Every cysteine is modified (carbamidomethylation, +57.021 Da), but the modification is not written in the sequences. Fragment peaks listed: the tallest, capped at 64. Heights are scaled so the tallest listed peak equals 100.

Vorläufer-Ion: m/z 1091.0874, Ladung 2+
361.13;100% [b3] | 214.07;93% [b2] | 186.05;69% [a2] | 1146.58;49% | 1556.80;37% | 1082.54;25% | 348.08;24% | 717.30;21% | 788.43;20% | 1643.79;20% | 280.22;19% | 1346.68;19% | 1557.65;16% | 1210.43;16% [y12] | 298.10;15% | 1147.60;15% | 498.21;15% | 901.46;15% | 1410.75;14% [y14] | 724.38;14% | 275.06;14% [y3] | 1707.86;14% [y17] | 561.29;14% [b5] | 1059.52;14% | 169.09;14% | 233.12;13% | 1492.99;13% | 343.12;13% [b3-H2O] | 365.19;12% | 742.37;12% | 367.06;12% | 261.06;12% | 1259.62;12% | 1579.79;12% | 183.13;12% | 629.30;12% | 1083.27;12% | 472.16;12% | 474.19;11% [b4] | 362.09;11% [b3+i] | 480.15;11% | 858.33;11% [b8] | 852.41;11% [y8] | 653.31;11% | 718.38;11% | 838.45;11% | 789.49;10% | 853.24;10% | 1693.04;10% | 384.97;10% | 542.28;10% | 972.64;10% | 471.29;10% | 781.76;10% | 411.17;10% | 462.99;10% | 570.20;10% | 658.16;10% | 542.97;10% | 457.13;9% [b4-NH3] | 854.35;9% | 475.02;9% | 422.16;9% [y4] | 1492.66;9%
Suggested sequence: NVFISPLSISSALAM[+15.9949]VLM[+15.9949]GAK
Chance of being right: 0.50
Lower-ranked matches: NVFISPLSLSSALAM[+15.9949]VLM[+15.9949]GAK (confidence 0.50)
I/L variants: identical fragment masses.

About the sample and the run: Digestion enzyme: trypsin. Tandem mass spectra were obtained by HCD. Fragment m/z values are accurate only to about 0.5.